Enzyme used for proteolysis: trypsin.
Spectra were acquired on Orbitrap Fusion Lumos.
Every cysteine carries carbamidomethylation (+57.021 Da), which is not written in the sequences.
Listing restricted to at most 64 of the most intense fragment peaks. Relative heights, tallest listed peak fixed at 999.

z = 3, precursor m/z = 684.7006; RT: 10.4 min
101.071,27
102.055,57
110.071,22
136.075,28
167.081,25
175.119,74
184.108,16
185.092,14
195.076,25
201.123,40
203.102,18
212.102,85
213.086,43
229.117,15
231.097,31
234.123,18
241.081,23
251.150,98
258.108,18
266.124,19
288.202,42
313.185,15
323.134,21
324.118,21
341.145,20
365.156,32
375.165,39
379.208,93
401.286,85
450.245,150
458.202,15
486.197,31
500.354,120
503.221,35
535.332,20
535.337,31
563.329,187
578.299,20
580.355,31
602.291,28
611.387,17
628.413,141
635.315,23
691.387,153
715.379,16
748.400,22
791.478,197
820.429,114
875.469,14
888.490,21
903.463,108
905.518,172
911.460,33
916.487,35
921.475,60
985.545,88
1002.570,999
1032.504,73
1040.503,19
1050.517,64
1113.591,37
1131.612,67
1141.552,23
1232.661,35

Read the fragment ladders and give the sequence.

Precursor (3+) at m/z 684.7006: neutral mass 2051.080 Da.

y series, read from the C-terminus, starting from water plus a proton (19.018):
y1 175.119: +156.101 = R
y2 288.202: +113.083 = L/I
y3 401.286: +113.084 = L/I
y4 500.354: +99.068 = V
y5 628.413: +128.059 = Q
y6 791.478: +163.065 = Y
y7 905.518: +114.040 = N
y8 1002.570: +97.052 = P
y9 1131.612: +129.042 = E
y10 1232.661: +101.049 = T
Final y -> MH+: 819.43 = a stretch of undetermined residues

b ladder, starting at 1.007 for a proton, read from the N-terminus:
b2 251.150: +250.143 = a gap that may be H + L/I (this step gives no order)
b3 379.208: +128.058 = Q
b4 450.245: +71.037 = A
b5 563.329: +113.084 = L/I
b6 691.387: +128.058 = Q
b7 820.429: +129.042 = E
b8 921.475: +101.046 = T
b9 1050.517: +129.042 = E

Partial sequence: {250.143}QALQETEPNYQVLLR. Read L as L or I.

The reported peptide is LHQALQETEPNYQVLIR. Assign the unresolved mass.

250.143: LH, 250.143 by calculation
Its calculated mass is 2051.080 Da, and the precursor gives 2051.080.

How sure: confident
Peak labels: 175.12 (y1), 288.20 (y2), 401.29 (y3), 500.35 (y4), 628.41 (y5), 791.48 (y6), 905.52 (y7), 1002.57 (y8), 1131.61 (y9), 1232.66 (y10), 251.15 (b2), 379.21 (b3), 450.25 (b4), 563.33 (b5), 691.39 (b6), 820.43 (b7), 921.48 (b8), 1050.52 (b9), 611.39 (y5-NH3), 888.49 (y7-NH3), 985.55 (y8-NH3), 903.46 (b8-H2O), 1032.50 (b9-H2O), 535.33 (a5), 184.11 (PN-CO internal), 203.10 (ET-CO internal), 212.10 (PN internal), 213.09 (ET-H2O internal), 231.10 (ET internal), 258.11 (QE internal), 266.12 (HQ internal), 313.19 (QAL internal), 323.13 (EPN-H2O internal), 341.15 (EPN internal), 375.17 (PNY internal), 503.22 (PNYQ internal), 602.29 (PNYQV internal), 715.38 (PNYQVL internal), 101.07 (imm. Q), 102.06 (imm. E), 110.07 (imm. H), 136.08 (imm. Y)